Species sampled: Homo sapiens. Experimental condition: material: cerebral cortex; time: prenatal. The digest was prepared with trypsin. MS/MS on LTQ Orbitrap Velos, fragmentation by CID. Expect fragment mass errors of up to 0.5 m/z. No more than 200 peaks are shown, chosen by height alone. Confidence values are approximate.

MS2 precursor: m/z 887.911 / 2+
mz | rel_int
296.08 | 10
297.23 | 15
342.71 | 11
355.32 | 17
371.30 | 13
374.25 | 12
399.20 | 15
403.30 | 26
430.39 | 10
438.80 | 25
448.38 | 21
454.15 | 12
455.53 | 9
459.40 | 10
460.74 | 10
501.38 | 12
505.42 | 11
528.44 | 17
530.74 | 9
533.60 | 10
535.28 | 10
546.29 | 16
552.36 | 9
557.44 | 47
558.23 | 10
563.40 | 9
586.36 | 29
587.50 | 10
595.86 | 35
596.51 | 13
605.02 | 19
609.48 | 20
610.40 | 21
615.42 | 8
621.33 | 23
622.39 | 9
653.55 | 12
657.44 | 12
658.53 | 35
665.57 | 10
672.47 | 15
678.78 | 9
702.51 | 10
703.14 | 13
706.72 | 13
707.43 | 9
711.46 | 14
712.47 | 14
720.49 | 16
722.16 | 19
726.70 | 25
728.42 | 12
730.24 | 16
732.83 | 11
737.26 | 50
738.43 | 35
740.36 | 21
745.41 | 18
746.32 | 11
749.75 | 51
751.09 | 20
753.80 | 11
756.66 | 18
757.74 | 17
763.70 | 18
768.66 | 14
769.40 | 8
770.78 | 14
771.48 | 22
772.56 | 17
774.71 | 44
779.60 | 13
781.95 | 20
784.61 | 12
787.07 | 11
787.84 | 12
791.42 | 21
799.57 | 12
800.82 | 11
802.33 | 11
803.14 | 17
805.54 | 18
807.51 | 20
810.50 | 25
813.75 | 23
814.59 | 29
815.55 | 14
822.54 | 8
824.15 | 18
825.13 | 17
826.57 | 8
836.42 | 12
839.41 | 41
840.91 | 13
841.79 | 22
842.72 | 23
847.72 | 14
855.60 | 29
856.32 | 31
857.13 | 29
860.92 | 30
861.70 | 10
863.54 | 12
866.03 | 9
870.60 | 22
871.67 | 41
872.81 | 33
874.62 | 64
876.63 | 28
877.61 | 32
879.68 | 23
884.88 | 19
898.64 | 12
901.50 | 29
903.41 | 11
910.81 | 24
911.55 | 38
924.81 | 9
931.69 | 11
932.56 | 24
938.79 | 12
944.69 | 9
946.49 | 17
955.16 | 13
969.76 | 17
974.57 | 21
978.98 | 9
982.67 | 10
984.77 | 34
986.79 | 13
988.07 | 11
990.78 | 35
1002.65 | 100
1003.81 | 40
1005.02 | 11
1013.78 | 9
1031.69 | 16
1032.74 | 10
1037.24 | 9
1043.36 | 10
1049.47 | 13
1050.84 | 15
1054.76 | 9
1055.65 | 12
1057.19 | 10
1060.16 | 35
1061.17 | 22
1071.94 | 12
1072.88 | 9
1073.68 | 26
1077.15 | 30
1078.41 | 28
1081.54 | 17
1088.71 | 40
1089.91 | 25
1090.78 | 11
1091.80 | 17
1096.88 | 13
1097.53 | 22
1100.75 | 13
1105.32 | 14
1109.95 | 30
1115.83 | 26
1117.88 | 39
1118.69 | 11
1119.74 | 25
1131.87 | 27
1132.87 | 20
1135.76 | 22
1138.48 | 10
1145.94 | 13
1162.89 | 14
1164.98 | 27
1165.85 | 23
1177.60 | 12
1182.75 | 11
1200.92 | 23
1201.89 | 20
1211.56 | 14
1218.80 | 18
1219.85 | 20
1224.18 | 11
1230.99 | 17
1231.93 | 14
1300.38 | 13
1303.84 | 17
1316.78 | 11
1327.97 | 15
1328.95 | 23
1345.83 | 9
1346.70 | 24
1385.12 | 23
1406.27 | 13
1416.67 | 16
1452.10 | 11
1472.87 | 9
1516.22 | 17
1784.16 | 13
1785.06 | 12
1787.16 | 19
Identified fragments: 430.39 = b4-H2O | 448.38 = b4 | 528.44 = b5-NH3 | 557.44 = y5 | 658.53 = y6 or b6 | 772.56 = b7 | 874.62 = y8 | 901.50 = b8 | 1002.65 = b9 | 1003.81 = b9 M+1 | 1117.88 = y10 | 1118.69 = y10 M+1 | 1218.80 = b11
Proposed peptide: FDGQPINETDTPAQLE
Probability correct: 99%
Formula: C76H115N19O30 | Monoisotopic mass: 1773.8057 Da | Explained intensity: 12% | Bond coverage: 6 of 15 | Neutral mass: 1773.807 Da | Cleavage: one end was not made by the enzyme | Stretches of unproven order: F1-Q4, P5-I6, D10-T11, P12-E16